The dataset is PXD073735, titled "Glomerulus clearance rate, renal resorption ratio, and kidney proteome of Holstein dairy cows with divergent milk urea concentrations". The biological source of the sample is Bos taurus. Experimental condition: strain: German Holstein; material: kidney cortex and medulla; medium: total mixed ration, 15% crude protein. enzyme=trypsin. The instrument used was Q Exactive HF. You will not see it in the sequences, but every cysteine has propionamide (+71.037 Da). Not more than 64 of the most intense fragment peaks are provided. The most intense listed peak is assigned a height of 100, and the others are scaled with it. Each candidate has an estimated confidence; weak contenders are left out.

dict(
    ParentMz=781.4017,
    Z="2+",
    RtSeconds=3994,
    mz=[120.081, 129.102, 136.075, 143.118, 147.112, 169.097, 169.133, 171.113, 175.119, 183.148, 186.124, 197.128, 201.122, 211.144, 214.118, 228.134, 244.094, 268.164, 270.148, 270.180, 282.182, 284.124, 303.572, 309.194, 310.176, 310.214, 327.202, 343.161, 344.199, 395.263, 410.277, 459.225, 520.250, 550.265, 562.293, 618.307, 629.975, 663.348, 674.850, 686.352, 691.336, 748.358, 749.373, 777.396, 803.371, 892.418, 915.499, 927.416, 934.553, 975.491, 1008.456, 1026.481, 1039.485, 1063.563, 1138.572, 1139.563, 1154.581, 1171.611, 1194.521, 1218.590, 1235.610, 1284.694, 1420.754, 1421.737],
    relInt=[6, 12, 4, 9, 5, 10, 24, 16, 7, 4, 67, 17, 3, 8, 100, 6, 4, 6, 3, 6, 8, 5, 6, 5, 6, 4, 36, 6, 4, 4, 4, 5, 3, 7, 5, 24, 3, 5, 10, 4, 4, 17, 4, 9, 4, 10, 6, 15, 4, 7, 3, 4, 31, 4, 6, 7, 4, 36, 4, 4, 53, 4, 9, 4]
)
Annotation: 147.11 -> y1 +K; 550.27 -> y4 +M(ox)QQ; 663.35 -> y5 +L; 777.40 -> y6 +N; 892.42 -> y7 +D; 1039.49 -> y8 +F; 520.25 -> y8(2+); 1235.61 -> y10 +PV; 618.31 -> y10(2+); 674.85 -> y11(2+) +L; 214.12 -> b2 +NV; 327.20 -> b3 +L; 129.10 -> y1-H2O; 975.49 -> y8-CH4SO; 1171.61 -> y10-CH4SO; 1218.59 -> y10-NH3; 1284.69 -> y11-CH4SO; 309.19 -> b3-H2O; 310.18 -> b3-NH3; 186.12 -> a2; 169.13 -> int. PV-CO; 183.15 -> int. LP-CO; 197.13 -> int. PV; 211.14 -> int. LP; 228.13 -> int. NL; 310.21 -> int. VLP; 343.16 -> int. DNL; 344.20 -> int. PVF; 459.23 -> int. PVFD; 686.35 -> int. PVFDNL; 120.08 -> immonium F
Call: NVLPVFDNLM(ox)QQK (0.99)
Modified residues: oxidation on M10 | Calculated monoisotopic mass: 1560.7970 Da | Backbone bonds with an ion: 8 of 12 | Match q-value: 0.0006 | Cleavage: one end was not made by the enzyme | Order not fixed by the main ion series: N1-V2, P4-V5, M10-Q12